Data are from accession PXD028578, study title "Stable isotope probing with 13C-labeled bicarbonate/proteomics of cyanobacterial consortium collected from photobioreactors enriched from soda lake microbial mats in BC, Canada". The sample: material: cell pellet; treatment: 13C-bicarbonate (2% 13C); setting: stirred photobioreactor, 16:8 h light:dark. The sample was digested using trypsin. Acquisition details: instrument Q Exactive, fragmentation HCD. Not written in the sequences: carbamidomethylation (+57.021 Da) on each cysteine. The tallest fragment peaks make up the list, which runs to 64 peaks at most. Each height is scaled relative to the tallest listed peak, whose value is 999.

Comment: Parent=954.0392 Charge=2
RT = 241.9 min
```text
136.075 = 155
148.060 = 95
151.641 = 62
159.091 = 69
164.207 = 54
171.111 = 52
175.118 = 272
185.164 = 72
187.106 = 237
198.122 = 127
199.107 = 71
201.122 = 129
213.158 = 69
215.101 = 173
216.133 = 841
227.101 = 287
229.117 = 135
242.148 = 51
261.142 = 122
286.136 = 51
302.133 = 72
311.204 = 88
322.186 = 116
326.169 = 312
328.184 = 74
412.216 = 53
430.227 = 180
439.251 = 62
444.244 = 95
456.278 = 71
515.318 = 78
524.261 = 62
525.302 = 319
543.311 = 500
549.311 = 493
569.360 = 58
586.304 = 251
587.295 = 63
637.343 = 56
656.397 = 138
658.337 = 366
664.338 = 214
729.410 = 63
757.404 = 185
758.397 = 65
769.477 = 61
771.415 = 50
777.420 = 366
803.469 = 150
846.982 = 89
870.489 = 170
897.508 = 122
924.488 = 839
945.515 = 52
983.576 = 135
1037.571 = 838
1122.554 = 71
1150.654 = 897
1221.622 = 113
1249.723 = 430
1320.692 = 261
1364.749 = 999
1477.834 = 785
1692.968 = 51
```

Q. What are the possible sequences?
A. {"DVSKLDVLLFIDNIFR": "99%"}

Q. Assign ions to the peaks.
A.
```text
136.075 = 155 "n/a"
148.060 = 95 "n/a"
151.641 = 62 "n/a"
159.091 = 69 "n/a"
164.207 = 54 "n/a"
171.111 = 52 "n/a"
175.118 = 272 "y1"
185.164 = 72 "int VL-CO"
187.106 = 237 "a2"
198.122 = 127 "int SK-H2O"
199.107 = 71 "n/a"
201.122 = 129 "int LD-CO"
213.158 = 69 "int VL"
215.101 = 173 "b2"
216.133 = 841 "int SK"
227.101 = 287 "n/a"
229.117 = 135 "int LD"
242.148 = 51 "n/a"
261.142 = 122 "n/a"
286.136 = 51 "n/a"
302.133 = 72 "b3"
311.204 = 88 "n/a"
322.186 = 116 "y2"
326.169 = 312 "n/a"
328.184 = 74 "int LDV"
412.216 = 53 "b4-H2O"
430.227 = 180 "b4"
439.251 = 62 "n/a"
444.244 = 95 "int SKLD"
456.278 = 71 "int KLDV"
515.318 = 78 "a5"
524.261 = 62 "n/a"
525.302 = 319 "b5-H2O"
543.311 = 500 "b5"
549.311 = 493 "y4"
569.360 = 58 "n/a"
586.304 = 251 "n/a"
587.295 = 63 "n/a"
637.343 = 56 "n/a"
656.397 = 138 "n/a"
658.337 = 366 "b6"
664.338 = 214 "y5"
729.410 = 63 "a7"
757.404 = 185 "b7"
758.397 = 65 "n/a"
769.477 = 61 "n/a"
771.415 = 50 "n/a"
777.420 = 366 "y6"
803.469 = 150 "y13++"
846.982 = 89 "y14++"
870.489 = 170 "b8"
897.508 = 122 "n/a"
924.488 = 839 "y7"
945.515 = 52 "prec-NH3++"
983.576 = 135 "b9"
1037.571 = 838 "y8"
1122.554 = 71 "n/a"
1150.654 = 897 "y9"
1221.622 = 113 "n/a"
1249.723 = 430 "y10"
1320.692 = 261 "n/a"
1364.749 = 999 "y11"
1477.834 = 785 "y12"
1692.968 = 51 "y14"
```

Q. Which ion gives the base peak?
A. What appears at m/z 1364.749 is y11, namely the last 11 residues (DVLLFIDNIFR), charge 1+.

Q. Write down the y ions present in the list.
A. y1, y2, y4, y5, y6, y7, y8, y9, y10, y11, y12, y13 and y14.